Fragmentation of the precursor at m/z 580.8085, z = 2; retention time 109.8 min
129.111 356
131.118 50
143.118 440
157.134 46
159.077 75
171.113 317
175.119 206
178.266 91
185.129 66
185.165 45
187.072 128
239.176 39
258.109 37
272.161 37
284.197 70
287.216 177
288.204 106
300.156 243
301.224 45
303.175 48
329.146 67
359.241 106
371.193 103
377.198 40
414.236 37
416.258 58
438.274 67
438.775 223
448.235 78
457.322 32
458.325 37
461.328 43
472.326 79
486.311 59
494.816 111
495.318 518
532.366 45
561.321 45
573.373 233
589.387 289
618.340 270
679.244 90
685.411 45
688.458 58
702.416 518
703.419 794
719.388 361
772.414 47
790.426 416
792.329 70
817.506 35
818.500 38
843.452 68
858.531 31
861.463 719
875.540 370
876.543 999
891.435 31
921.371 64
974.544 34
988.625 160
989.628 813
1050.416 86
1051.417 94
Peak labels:
y1 +R	175.119
y3 +AM	377.198
y4 +A	448.235
y5 +L	561.321
y6 +G	618.340
y7 +T	719.388
y8 +A	790.426
y9 +A	861.463
y10 +I	974.544
b2 +DA	187.072
b3 +I	300.156
b4 +A	371.193
y8-H2O	772.414
y9-H2O	843.452
a2	159.077
a3	272.161
Likeliest peptide: DAIAATGLAAMR
Confidence: 0.99
Matched intensity: 26%; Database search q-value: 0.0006; Neutral mass: 1159.602 Da

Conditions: The sample was sourced from Rhizobium etli CFN 42. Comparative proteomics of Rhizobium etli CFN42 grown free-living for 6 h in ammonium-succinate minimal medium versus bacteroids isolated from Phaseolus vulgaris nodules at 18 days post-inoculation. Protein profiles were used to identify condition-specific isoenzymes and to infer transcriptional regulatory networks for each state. Recorded for this sample: strain: CFN42; material: free-living cells; setting: free-living culture; time: 6 h growth; medium: minimal medium with ammonium chloride and succinate. The digesting enzyme was trypsin. MS/MS on LTQ, fragmentation by HCD.